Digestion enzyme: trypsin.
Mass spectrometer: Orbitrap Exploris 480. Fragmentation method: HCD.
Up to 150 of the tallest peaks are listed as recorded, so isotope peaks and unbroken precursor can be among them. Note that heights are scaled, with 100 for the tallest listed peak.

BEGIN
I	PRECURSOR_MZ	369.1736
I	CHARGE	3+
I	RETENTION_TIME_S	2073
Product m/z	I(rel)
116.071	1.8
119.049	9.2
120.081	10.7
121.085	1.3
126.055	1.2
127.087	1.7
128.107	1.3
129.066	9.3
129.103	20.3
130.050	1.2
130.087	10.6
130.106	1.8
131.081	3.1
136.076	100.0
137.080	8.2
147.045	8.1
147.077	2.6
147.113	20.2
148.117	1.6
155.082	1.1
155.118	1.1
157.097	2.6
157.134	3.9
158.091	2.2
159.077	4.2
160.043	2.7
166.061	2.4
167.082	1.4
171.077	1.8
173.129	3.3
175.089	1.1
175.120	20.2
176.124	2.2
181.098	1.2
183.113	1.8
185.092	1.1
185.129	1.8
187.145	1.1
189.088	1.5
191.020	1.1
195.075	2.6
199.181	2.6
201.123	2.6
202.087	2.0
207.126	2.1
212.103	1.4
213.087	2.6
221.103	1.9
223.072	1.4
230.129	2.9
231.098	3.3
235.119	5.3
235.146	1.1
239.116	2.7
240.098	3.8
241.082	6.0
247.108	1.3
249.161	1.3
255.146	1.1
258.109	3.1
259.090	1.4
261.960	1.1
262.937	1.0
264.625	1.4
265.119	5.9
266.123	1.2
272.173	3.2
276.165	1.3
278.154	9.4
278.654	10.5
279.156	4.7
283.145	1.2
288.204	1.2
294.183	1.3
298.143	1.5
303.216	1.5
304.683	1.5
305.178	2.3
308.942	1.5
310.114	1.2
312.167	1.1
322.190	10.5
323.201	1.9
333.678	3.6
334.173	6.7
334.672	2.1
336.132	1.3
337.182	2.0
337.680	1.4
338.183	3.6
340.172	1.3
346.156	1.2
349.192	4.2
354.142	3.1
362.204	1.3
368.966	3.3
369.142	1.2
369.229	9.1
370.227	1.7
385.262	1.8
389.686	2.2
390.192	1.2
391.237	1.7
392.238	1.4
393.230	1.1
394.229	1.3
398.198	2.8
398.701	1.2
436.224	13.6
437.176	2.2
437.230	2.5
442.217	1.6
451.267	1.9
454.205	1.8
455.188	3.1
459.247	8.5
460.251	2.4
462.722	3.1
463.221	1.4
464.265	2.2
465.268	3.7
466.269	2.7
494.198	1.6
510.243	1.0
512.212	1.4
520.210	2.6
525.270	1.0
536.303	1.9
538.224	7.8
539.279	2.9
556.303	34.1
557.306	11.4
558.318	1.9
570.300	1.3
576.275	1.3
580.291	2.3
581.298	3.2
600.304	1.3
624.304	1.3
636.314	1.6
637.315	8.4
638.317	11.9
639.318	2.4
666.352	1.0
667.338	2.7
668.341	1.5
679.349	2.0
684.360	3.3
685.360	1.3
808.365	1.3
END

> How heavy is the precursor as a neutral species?
In daltons, 1104.499, from (m/z − 1.00728) × 3.

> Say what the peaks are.
175.120 -> y1; 322.190 -> y2; 459.247 -> y3; 230.129 -> y3++; 556.303 -> y4; 278.654 -> y4++; 684.360 -> y5; 158.091 -> y1-NH3; 442.217 -> y3-NH3; 539.279 -> y4-NH3; 667.338 -> y5-NH3; 334.173 -> y5-NH3++; 398.198 -> y6-H2O++; 462.722 -> y7-H2O++; 265.119 -> a2; 207.126 -> int. PH-CO; 235.119 -> int. PH; 240.098 -> int. EQ-H2O; 258.109 -> int. EQ; 120.081 -> immonium F; 136.076 -> immonium Y; 121.085 -> immonium F isotope; 137.080 -> immonium Y isotope; 176.124 -> y1 isotope; 266.123 -> a2 isotope; 279.156 -> y4++ isotope; 334.672 -> y5-NH3++ isotope; 398.701 -> y6-H2O++ isotope; 460.251 -> y3 isotope; 463.221 -> y7-H2O++ isotope; 557.306 -> y4 isotope; 668.341 -> y5-NH3 isotope; 685.360 -> y5 isotope

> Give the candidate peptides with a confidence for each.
{"YEEQPHFR": "99%"}